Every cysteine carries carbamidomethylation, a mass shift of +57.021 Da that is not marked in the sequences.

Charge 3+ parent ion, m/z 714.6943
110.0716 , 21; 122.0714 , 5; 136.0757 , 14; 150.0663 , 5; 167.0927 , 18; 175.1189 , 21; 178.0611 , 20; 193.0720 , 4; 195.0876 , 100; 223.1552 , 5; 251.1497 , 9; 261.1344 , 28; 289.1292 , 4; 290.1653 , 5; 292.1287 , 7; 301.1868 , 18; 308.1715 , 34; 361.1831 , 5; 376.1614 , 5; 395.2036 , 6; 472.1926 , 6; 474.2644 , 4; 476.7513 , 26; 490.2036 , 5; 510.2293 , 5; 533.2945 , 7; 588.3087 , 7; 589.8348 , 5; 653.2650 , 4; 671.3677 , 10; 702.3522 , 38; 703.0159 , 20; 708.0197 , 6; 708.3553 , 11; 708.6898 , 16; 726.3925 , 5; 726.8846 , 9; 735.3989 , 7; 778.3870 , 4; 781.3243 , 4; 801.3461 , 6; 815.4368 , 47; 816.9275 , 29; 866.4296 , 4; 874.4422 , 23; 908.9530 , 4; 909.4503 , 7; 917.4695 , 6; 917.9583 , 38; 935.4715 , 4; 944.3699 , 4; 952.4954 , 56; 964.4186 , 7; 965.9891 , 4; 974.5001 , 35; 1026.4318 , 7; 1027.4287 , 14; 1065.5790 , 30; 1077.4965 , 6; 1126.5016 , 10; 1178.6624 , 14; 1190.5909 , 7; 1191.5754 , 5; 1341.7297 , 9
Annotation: y1 +R = 175.1189; y3 +AD = 361.1831; y4 +L = 474.2644; y5 +N = 588.3087; y6 +N = 702.3522; y7 +L = 815.4368; y8 +H = 952.4954; y8++ = 476.7513; y9 +L = 1065.5790; y9++ = 533.2945; y10 +L = 1178.6624; y10++ = 589.8348; y11 +Y = 1341.7297; y11++ = 671.3677; y12++ +Q = 735.3989; y13++ +Y = 816.9275; y14++ +N(deam) = 874.4422; y15++ +S = 917.9583; y16++ +L = 974.5001; b2 +GH = 195.0876; b3 +L = 308.1715; b4 +S = 395.2036; b5 +N(deam) = 510.2293; b7 +YQ = 801.3461; b8 +Y = 964.4186; b9 +L = 1077.4965; b10 +L = 1190.5909; y8-NH3 = 935.4715; y12-H2O++ = 726.3925; y12-NH3++ = 726.8846; y15-H2O++ = 908.9530; y15-NH3++ = 909.4503; y16-NH3++ = 965.9891; a2 = 167.0927; precursor-H2O+++ = 708.6898; internal HL-CO = 223.1552; internal HL = 251.1497; internal YQ = 292.1287; imm H = 110.0716; imm Y = 136.0757
Assignment: GHLSN(deam)YQYLLHLNNLADR
Confidence: confident
Mods: deamidation on N5; Calculated mass: 2141.0654 Da; Matched intensity: 78%; Cleavages seen: 15 of 17

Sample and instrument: The sample material stems from Homo sapiens. Cleavage enzyme: trypsin. Tandem mass spectra were obtained by HCD.